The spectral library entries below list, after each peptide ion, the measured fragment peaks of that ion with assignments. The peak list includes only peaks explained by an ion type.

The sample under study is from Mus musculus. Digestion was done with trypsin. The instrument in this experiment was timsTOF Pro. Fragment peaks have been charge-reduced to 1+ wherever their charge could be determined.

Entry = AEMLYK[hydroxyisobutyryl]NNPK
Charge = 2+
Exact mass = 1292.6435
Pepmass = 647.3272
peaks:
332.124 / 25 b3, 417.218 / 31 a4, 445.212 / 25 b4, 455.223 / 8 y4-NH3
472.248 / 47 y4, 547.292 / 6 y8++, 686.384 / 22 y5, 849.446 / 97 y6
962.529 / 60 y7, 1093.577 / 40 y8, 1293.646 / 100 prec
Est. probability: 90%

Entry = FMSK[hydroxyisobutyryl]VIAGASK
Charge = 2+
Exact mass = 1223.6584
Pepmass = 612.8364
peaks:
251.122 / 2 a2, 279.117 / 2 b2, 362.201 / 3 y4, 423.234 / 2 b7-H2O++
433.242 / 3 y5, 546.324 / 8 y6, 562.275 / 2 b4-H2O, 580.278 / 2 b4
679.346 / 6 b5, 792.441 / 1 b6, 859.526 / 2 y8, 863.468 / 2 b7
946.558 / 37 y9, 991.525 / 1 b9, 1077.600 / 8 y10, 1224.664 / 100 prec
Est. probability: 90%

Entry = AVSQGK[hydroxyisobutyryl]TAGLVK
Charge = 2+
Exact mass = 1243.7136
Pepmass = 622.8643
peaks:
246.184 / 2 y2, 416.285 / 4 y4, 528.807 / 1 y10-H2O++, 588.372 / 6 y6
639.349 / 2 b6-H2O, 657.351 / 5 b6, 802.500 / 4 y7, 829.438 / 1 b8
859.525 / 26 y8, 868.447 / 1 b9-H2O, 969.576 / 3 y9-H2O, 970.546 / 1 y9-NH3
987.585 / 3 y9, 1074.616 / 41 y10, 1098.613 / 2 b11, 1173.667 / 2 y11
1244.719 / 100 prec
Est. probability: 90%

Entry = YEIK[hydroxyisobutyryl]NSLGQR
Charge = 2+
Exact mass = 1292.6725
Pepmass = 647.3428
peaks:
293.114 / 2 b2, 360.198 / 1 y3, 556.808 / 1 y9-H2O++, 560.315 / 4 y5
620.329 / 2 b4, 674.355 / 11 y6, 888.488 / 5 y7, 1001.572 / 15 y8
1293.678 / 100 prec
Est. probability: 90%